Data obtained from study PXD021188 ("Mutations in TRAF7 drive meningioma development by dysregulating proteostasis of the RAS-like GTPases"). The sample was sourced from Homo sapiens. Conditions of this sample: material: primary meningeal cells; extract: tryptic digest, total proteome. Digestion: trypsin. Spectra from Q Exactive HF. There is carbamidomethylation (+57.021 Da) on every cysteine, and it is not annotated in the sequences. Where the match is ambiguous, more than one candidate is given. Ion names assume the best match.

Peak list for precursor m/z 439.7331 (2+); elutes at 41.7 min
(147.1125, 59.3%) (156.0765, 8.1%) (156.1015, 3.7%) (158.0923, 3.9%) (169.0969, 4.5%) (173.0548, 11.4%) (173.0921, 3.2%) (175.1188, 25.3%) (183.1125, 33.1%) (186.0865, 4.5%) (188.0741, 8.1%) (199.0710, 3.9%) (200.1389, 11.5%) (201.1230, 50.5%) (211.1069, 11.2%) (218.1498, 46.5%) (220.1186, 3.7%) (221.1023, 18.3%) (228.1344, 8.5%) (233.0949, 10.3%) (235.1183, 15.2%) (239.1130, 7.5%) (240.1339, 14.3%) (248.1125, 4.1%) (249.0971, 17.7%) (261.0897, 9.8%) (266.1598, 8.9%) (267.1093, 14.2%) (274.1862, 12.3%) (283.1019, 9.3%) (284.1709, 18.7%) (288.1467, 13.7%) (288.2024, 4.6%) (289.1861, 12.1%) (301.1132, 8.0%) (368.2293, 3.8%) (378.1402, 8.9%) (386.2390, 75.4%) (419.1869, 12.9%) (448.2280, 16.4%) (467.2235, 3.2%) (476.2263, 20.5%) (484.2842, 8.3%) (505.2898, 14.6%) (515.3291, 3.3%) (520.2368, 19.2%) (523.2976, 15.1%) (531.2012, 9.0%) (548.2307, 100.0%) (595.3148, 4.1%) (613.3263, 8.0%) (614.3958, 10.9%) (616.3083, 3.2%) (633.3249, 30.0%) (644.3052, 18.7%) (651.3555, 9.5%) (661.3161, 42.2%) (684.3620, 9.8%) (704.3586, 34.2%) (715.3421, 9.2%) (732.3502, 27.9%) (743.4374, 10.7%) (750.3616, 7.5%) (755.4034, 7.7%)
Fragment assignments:
- 147.1125: y1 +K
- 218.1498: y2 +A
- 288.1467: b2 +RM
- 419.1869: b3 +M
- 548.2307: b4 +E
- 661.3161: b5 +I
- 732.3502: b6 +A
- 200.1389: y2-H2O
- 201.1230: y2-NH3
- 531.2012: b4-NH3
- 520.2368: a4
- 704.3586: a6
Matches:
  RMMEIAK, probability 90%
Chemical formula: C36H67N11O10S2; Error: +0.3 ppm; Bonds covered: 5 of 6; Taxon: Homo sapiens; Observed mass: 877.452 Da; Residues whose order the peaks leave open: R1-M2